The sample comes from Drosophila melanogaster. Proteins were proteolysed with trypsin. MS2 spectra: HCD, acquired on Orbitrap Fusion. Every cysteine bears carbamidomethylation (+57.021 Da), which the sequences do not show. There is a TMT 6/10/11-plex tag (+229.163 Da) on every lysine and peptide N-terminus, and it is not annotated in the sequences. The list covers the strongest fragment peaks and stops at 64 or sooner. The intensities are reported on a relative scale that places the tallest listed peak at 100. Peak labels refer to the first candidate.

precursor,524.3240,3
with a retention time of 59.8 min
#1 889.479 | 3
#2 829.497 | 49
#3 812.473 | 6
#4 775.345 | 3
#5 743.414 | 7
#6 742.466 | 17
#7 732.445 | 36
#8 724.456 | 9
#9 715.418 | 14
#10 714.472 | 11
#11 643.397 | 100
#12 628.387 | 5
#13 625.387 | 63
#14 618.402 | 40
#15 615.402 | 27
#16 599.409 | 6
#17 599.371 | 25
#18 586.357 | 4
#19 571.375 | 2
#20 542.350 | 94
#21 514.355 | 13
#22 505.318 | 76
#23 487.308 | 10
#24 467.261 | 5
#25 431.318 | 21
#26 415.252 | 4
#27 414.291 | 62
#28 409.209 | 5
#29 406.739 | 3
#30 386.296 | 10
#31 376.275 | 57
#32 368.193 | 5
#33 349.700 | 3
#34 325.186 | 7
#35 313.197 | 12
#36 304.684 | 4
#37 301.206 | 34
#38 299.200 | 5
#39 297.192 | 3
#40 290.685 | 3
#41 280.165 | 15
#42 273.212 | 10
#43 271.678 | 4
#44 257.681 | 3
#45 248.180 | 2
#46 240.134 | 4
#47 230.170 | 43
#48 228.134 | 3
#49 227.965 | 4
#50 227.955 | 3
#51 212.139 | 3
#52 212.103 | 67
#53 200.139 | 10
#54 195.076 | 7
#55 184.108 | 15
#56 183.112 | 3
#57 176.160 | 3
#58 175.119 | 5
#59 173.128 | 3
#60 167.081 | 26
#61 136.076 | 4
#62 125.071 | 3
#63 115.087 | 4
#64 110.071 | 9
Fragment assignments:
- y1 +K, 376.275
- y2 +E, 505.318
- y3 +I, 618.402
- y4 +N, 732.445
- y5 +P, 829.497
- y5²⁺, 415.252
- b1 +A, 301.206
- b2 +L, 414.291
- b3 +Q, 542.350
- b4 +T, 643.397
- b5 +V, 742.466
- y2-H2O, 487.308
- y4-NH3, 715.418
- y5-NH3, 812.473
- y5-NH3²⁺, 406.739
- b4-H2O, 625.387
- b5-H2O, 724.456
- a1, 273.212
- a2, 386.296
- a3, 514.355
- a4, 615.402
- a5, 714.472
- internal PN-CO, 184.108
- internal NI-CO, 200.139
- internal PN, 212.103
- internal NI, 228.134
- internal PNI, 325.186
- tag ion, 230.170
Match: ALQTVPNIEK [99%]
PTMs: only the fixed ones
Theoretical neutral mass: 1569.9496 Da
Error: +0.4 ppm
Share of listed intensity explained: 80%
Backbone bonds with an ion: 9 of 9
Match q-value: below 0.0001
From protein: Laminin subunit gamma-1 (LanB2, P15215)
Protein positions: 1417-1426